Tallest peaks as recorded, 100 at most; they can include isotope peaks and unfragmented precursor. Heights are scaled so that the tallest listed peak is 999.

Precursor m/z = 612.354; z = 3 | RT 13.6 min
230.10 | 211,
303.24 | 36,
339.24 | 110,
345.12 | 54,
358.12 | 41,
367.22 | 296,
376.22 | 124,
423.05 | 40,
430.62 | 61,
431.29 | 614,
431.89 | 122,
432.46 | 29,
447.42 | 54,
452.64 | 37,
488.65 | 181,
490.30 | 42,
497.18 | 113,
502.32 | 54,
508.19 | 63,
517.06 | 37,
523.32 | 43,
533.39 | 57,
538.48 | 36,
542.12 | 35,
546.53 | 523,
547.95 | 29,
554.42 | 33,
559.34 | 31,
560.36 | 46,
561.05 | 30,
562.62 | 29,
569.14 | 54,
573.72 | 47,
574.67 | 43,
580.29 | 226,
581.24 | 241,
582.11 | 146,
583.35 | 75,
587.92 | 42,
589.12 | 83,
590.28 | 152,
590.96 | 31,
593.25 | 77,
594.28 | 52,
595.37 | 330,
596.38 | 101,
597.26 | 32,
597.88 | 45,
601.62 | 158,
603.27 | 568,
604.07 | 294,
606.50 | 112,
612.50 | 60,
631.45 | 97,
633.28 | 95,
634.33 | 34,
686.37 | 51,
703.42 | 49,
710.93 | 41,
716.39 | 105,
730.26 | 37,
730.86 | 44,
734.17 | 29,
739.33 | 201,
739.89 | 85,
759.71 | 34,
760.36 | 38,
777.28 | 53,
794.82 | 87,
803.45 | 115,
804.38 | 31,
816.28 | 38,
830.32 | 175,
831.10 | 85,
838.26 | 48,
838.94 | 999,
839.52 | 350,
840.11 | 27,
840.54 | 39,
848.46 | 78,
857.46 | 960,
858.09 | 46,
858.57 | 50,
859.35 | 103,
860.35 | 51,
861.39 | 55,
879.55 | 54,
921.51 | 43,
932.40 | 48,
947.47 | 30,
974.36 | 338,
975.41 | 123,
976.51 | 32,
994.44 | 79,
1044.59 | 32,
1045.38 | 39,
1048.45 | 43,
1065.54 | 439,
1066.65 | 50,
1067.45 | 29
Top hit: [TMT6plex]-QGSMPEDQK[TMT6plex]K[TMT6plex]
Confidence: very high
Other contenders: none in contention
PTMs: a TMT 6/10/11-plex tag on the N-terminus, a TMT 6/10/11-plex tag on K9 and a TMT 6/10/11-plex tag on K10; Elemental formula: C70[13C]12H138N17[15N]3O24S; Explained intensity: 18%; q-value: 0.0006; Source protein: Periplasmic chaperone PpiD (ppiD, P0ADY1); Residues whose order the peaks leave open: G2-S3, P5-E6
Peak identities: 367.22 = y2++; 376.22 = y1+; 431.29 = y3++; 502.32 = b3+; 606.50 = precursor-H2O+++; 633.28 = b4+; 634.33 = b4+ isotope; 739.33 = y9++; 859.35 = b6+; 860.35 = b6+ isotope; 974.36 = b7+; 975.41 = b7+ isotope

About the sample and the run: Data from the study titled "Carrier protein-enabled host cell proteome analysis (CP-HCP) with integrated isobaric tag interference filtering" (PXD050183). The sample under study is from Escherichia coli. Sample conditions: strain: DH5-alpha; material: cell lysate digest; medium: LB broth. Peptides were produced with trypsin as the protease. Instrument: Orbitrap Fusion; fragmentation: CID. MS2 resolution: low (0.5 m/z tolerance).